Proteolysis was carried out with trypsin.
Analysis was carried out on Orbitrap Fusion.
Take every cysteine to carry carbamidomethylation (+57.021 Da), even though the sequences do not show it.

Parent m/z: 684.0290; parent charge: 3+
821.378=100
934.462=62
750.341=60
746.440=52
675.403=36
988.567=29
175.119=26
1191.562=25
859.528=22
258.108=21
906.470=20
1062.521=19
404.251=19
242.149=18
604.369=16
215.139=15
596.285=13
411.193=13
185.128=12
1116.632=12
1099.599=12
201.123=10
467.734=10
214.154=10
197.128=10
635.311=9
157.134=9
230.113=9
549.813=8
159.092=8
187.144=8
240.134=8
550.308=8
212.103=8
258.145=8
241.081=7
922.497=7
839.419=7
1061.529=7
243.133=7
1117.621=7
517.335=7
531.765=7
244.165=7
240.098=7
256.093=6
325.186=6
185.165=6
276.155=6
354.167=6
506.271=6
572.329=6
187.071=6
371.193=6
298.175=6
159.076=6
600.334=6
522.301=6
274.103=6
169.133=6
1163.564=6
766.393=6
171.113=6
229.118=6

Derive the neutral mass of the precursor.
2049.065 Da, from (m/z − 1.00728) × 3.

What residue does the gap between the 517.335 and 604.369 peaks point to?
With a residue mass of 87.032, serine (S) matches the gap of 87.034.

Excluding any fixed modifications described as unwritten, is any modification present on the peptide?
No.

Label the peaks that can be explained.
276.16	y2 +EK
404.25	y3 +K
517.34	y4 +I
604.37	y5 +S
675.40	y6 +A
746.44	y7 +A
859.53	y8 +L
988.57	y9 +E
1116.63	y10 +Q
506.27	b4
635.31	b5 +E
750.34	b6 +D
821.38	b7 +A
411.19	b7(2+)
934.46	b8 +L
467.73	b8(2+)
1062.52	b9 +Q
531.77	b9(2+)
1191.56	b10 +E
596.29	b10(2+)
258.15	y2-H2O
1099.60	y10-NH3
549.81	y10-H2O(2+)
550.31	y10-NH3(2+)
906.47	a8
1163.56	a10
157.13	int. AL-CO
159.08	int. AS
185.13	int. AL
187.07	int. DA
201.12	int. SI
212.10	int. AAS-H2O
214.15	int. LQ-CO
215.14	int. EL-CO
230.11	int. AAS
240.10	int. QE-H2O
242.15	int. LQ
243.13	int. EL
258.11	int. QE
371.19	int. LQE

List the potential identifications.
RTFTEDALQELAASIKEK
Match confidence: confident, 99%

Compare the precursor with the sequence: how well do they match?
The mass error is -4.4 ppm, as the calculated m/z is 684.0320.